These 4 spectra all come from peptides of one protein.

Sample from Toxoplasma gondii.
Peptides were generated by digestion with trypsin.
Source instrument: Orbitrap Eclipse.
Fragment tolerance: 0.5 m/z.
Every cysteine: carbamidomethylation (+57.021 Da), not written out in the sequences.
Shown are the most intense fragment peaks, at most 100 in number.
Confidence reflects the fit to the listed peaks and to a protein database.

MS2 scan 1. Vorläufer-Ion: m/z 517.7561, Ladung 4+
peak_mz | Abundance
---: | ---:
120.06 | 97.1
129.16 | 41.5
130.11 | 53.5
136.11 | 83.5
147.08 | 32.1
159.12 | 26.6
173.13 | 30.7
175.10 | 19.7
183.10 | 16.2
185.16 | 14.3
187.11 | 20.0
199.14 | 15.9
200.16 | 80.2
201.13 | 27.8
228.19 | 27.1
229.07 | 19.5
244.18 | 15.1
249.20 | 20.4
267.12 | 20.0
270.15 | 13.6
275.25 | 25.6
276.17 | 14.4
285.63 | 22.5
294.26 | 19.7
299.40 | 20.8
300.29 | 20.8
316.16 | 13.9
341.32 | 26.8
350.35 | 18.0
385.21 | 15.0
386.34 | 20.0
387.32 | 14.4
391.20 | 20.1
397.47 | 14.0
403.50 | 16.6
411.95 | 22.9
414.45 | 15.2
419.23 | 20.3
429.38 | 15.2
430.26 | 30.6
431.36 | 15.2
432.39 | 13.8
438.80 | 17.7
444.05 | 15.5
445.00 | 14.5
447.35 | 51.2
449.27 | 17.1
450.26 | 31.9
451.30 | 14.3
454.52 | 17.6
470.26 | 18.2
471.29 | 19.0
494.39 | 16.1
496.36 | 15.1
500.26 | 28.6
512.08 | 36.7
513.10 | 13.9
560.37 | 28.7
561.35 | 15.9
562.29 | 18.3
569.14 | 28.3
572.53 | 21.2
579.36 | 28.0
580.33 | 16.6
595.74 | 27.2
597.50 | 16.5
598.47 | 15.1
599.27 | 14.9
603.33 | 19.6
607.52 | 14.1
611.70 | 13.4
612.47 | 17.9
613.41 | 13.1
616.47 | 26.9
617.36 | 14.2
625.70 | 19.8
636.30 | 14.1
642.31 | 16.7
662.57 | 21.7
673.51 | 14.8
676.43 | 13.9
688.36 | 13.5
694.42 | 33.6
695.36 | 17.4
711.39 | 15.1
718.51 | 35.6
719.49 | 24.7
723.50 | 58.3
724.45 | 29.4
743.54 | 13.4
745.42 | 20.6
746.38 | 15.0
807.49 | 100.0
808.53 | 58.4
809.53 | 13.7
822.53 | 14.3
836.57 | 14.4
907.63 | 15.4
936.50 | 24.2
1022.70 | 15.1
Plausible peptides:
1. EHYWETSLDAIYIGDKK (0.99)
Annotation: 136.11: immonium Y | 723.50: y6 | 447.35: y4 | 129.16: y1-H2O | 512.08: y9 2+ | 147.08: y1 | 430.26: b3 | 724.45: y6 iso1 | 560.37: y5 | 159.12: immonium W | 275.25: y2 | 662.57: y12 2+ | 745.42: b5 | 249.20: b2-H2O | 267.12: b2 | 454.52: y8 2+ | 907.63: y8 | 1022.70: y9 | 673.51: b11 2+ | 836.57: y7

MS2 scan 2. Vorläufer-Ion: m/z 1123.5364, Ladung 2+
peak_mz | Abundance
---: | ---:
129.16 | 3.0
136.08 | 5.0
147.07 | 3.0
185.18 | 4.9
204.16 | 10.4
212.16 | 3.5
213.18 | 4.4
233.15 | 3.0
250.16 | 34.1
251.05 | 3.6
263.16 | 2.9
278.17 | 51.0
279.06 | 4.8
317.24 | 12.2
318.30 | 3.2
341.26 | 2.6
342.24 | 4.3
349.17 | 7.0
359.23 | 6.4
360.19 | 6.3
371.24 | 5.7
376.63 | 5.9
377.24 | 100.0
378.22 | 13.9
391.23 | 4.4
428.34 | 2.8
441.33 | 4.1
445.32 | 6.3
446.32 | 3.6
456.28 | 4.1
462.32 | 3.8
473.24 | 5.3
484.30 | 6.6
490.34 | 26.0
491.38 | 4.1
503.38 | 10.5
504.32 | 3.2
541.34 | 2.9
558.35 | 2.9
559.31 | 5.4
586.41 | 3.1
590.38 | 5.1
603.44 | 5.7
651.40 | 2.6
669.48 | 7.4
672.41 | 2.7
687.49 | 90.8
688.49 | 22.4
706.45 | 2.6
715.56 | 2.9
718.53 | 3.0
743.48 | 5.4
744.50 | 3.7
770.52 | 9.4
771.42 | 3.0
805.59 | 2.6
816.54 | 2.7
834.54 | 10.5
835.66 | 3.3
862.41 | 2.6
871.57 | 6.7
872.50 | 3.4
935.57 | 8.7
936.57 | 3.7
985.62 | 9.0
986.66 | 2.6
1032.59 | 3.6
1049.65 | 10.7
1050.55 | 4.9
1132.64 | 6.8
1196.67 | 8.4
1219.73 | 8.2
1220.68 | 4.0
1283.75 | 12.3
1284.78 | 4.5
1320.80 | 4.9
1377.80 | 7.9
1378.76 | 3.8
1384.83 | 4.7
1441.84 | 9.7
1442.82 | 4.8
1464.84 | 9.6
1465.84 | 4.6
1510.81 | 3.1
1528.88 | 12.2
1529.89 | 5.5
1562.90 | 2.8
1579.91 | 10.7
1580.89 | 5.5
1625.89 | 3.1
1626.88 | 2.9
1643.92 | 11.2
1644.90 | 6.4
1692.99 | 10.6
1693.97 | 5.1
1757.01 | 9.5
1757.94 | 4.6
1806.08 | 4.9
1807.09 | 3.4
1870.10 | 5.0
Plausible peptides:
1. NYVILDSGTSFNTM[+15.9949]PSGELGK (0.99)
Annotation: 377.24: b3 | 687.49: y7 | 278.17: b2 | 250.16: a2 | 490.34: b4 | 688.49: y7 iso1 | 378.22: b3 iso1 | 1283.75: y12 | 317.24: y3 | 1528.88: y15 | 1643.92: y16 | 1049.65: y10 | 503.38: y5 | 834.54: y8 | 204.16: y2 | 1441.84: y14 | 1757.01: y17 | 1196.67: y11 | 669.48: y7-H2O | 359.23: b3-H2O | 1644.90: y16 iso1 | 603.44: b5 | 1529.89: y15 iso1 | 590.38: y6 | 1870.10: y18 | 1442.82: y14 iso1 | 1757.94: y17 iso1 | 1284.78: y12 iso1 | 491.38: b4 iso1 | 462.32: a4 | 446.32: y4 | 835.66: y8 iso1 | 504.32: y5 iso1 | 1625.89: y16-H2O | 586.41: b5-NH3 | 1510.81: y15-H2O | 718.53: b6 | 129.16: y1-H2O | 428.34: y4-H2O | 816.54: y8-H2O | 862.41: b8 | 805.59: b7

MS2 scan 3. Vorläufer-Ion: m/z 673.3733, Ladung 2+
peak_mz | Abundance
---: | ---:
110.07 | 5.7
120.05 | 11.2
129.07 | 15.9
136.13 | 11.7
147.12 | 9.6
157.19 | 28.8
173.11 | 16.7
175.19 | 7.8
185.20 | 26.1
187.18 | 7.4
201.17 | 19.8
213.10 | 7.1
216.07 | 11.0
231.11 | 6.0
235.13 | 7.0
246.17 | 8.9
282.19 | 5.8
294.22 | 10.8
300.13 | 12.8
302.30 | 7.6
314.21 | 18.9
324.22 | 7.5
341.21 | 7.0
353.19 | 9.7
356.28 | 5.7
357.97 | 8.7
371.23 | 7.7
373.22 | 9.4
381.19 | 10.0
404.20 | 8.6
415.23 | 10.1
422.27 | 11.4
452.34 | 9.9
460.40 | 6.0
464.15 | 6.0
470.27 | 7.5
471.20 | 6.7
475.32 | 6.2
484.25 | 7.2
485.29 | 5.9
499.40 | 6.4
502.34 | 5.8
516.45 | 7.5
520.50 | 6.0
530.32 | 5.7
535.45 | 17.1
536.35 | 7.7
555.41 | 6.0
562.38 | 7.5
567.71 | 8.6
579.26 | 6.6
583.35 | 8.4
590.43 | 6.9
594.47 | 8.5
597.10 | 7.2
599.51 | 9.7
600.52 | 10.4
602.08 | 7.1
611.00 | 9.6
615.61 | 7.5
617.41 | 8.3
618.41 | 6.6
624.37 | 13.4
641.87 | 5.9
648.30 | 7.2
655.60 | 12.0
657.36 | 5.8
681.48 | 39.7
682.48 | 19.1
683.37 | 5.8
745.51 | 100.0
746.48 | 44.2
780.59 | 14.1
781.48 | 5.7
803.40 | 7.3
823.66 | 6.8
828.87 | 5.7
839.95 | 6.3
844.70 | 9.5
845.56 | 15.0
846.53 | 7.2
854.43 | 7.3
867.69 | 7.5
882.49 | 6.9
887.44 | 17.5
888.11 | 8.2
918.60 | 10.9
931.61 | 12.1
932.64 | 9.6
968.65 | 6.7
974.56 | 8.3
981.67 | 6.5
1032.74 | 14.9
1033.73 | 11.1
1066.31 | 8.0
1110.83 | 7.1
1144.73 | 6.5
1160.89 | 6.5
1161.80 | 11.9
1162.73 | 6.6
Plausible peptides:
1. LAETSVPILQM[+15.9949]K (0.99)
Annotation: 745.51: y6 | 746.48: y6 iso1 | 157.19: a2 | 185.20: b2 | 314.21: b3 | 535.45: y4 | 1032.74: y9 | 931.61: y8 | 1161.80: y10 | 422.27: y3 | 1033.73: y9 iso1 | 294.22: y2 | 415.23: b4 | 147.12: y1 | 844.70: y7 | 373.22: y6 2+ | 404.20: y3-H2O | 583.35: b6-H2O | 536.35: y4 iso1 | 484.25: b5-H2O | 648.30: y5 | 1162.73: y10 iso1 | 1144.73: y10-NH3 | 502.34: b5

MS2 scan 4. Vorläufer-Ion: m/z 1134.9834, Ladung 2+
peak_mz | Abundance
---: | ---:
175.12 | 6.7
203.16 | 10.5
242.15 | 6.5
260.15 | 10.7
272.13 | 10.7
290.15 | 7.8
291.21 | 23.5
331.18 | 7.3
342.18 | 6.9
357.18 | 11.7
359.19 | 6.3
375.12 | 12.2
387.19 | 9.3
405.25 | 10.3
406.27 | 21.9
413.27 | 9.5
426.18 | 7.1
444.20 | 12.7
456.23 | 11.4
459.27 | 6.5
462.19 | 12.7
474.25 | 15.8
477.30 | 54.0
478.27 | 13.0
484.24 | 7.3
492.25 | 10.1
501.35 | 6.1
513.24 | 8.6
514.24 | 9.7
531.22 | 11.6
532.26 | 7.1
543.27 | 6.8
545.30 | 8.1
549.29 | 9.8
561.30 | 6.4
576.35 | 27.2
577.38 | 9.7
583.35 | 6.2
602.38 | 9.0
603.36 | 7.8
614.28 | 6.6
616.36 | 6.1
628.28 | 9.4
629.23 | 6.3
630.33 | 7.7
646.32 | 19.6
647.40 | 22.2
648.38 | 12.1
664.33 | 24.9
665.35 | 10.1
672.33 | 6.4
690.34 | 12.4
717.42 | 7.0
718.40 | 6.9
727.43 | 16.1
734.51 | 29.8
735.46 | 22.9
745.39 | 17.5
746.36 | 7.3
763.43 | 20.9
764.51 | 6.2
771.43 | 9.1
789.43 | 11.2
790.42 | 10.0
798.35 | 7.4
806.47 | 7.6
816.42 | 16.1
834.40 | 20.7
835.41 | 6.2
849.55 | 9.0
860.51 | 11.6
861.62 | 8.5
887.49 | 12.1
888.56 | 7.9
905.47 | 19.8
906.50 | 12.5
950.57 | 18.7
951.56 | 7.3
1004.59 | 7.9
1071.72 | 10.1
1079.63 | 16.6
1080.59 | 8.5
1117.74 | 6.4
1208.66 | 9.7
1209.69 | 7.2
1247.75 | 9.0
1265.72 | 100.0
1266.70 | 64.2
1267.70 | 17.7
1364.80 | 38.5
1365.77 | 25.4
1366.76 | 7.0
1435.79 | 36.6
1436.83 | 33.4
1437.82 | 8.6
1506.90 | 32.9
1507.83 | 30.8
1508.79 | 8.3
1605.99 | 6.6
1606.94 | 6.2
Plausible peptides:
1. DSSDSGDVAAVGEETDSAVADGSK (0.99)
Annotation: 1265.72: y13 | 1266.70: y13 iso1 | 477.30: y5 | 1364.80: y14 | 1435.79: y15 | 1436.83: y15 iso1 | 1506.90: y16 | 1507.83: y16 iso1 | 734.51: y8 | 576.35: y6 | 1365.77: y14 iso1 | 664.33: b7 | 291.21: y3 | 647.40: y7 | 406.27: y4 | 763.43: b8 | 834.40: b9 | 905.47: b10 | 646.32: b7-H2O | 950.57: y10 | 745.39: b8-H2O | 1079.63: y11 | 816.42: b9-H2O | 474.25: b5-H2O | 478.27: y5 iso1 | 906.50: b10 iso1 | 648.38: y7 iso1 | 887.49: b10-H2O | 531.22: b6-H2O | 272.13: b3-H2O | 203.16: b2 | 405.25: b4 | 665.35: b7 iso1 | 492.25: b5 | 549.29: b6 | 1208.66: y12 | 577.38: y6 iso1 | 387.19: b4-H2O | 849.55: y9 | 1080.59: y11 iso1 | 1004.59: b11 | 888.56: b10-H2O iso1 | 290.15: b3 | 630.33: y7-NH3 | 806.47: a9 | 951.56: y10 iso1 | 1209.69: y12 iso1 | 717.42: y8-NH3 | 175.12: a2 | 1605.99: y17 | 459.27: y5-H2O | 1606.94: y17 iso1 | 835.41: b9 iso1 | 764.51: b8 iso1

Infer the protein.
Aspartic protease 3 (ASP3, Q6J6C2).

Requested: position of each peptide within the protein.
DSSDSGDVAAVGEETDSAVADGSK (235-258), LAETSVPILQMK (266-277), EHYWETSLDAIYIGDKK (460-476), NYVILDSGTSFNTMPSGELGK (485-505).

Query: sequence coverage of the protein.
12% of the sequence (74 out of 643 residues).